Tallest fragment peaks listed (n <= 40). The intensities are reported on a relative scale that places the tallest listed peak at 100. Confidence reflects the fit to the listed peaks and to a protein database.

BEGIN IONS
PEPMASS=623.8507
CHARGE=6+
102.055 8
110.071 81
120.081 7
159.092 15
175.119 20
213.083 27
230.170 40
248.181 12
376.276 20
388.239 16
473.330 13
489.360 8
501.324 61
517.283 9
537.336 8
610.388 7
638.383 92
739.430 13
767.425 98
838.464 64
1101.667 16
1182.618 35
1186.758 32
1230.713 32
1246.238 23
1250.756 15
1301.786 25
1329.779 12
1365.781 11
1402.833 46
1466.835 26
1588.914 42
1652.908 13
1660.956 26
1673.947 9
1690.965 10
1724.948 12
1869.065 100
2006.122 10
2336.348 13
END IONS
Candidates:
1. (tmt)-SAELNK(tmt)EVSTNTAMIQTSK(tmt)TEITELRR | 0.90
Modified residues: a TMT 6/10/11-plex tag on the N-terminus, a TMT 6/10/11-plex tag on K6 and a TMT 6/10/11-plex tag on K19; Theoretical neutral mass: 3737.0602 Da; Error: +0.1 ppm; Explained intensity: 21%; Protein match: Keratin, type I cytoskeletal 13 (KRT13, P13646); Species: Homo sapiens; Order not fixed by the main ion series: S1-A2, L4-K6, S9-T12, A13-I15, Q16-S18, K19-R26
Peak identities:
102.055: Imm-E
175.119: y_1+
230.170: intact tag
388.239: b_2+
517.283: b_3+
1101.667: b_6+
1182.618: b_18++
1230.713: b_7+
1301.786: a_8+
1329.779: b_8+
1673.947: y_12-NH3+
1690.965: y_12+
2006.122: y_15+

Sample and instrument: Taxonomy: Homo sapiens. Conditions of this sample: material: esophageal biopsy; multiplexed: Barrett's esophagus, paired adjacent normal and non-Barrett's control biopsies. The proteins underwent trypsin digestion. Acquired on Q Exactive HF-X. Peaks come from MaxQuant's processed lists, in which most multiply charged fragments are given as 1+.